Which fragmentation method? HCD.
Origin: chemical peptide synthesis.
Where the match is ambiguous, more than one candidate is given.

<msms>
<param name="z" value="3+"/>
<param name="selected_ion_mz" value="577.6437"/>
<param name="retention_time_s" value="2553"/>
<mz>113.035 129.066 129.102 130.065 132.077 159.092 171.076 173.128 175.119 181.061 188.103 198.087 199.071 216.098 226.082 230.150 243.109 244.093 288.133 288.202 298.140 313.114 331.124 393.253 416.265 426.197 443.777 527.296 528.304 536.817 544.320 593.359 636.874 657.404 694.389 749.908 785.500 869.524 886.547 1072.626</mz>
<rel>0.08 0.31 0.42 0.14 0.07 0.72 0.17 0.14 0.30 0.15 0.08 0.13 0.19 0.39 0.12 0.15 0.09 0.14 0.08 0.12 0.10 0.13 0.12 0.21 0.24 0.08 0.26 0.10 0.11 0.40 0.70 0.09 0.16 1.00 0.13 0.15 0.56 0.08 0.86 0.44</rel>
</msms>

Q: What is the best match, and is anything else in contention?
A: TNQDSLWTKLQQIR
Est. probability: 99%

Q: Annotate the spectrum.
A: 657.404 [y5]; 886.547 [y7]; 159.092 [imm W]; 544.320 [y4]; 785.500 [y6]; 1072.626 [y8]; 536.817 [y8^2+]; 216.098 [b2]; 175.119 [y1]; 443.777 [y7^2+]; 416.265 [y3]; 393.253 [y6^2+]; 199.071 [b2-17]; 636.874 [y10^2+]; 230.150 [internal TK]; 749.908 [y12-17^2+]; 244.093 [internal QD]; 313.114 [internal QDS-18]; 694.389 [y11^2+]; 198.087 [b2-18]; 288.202 [y2]; 331.124 [internal QDS]; 528.304 [y8-17^2+]; 527.296 [y4-17]; 243.109 [internal NQ]; 593.359 [y9^2+]; 188.103 [a2]; 288.133 [internal WT]; 869.524 [y7-17]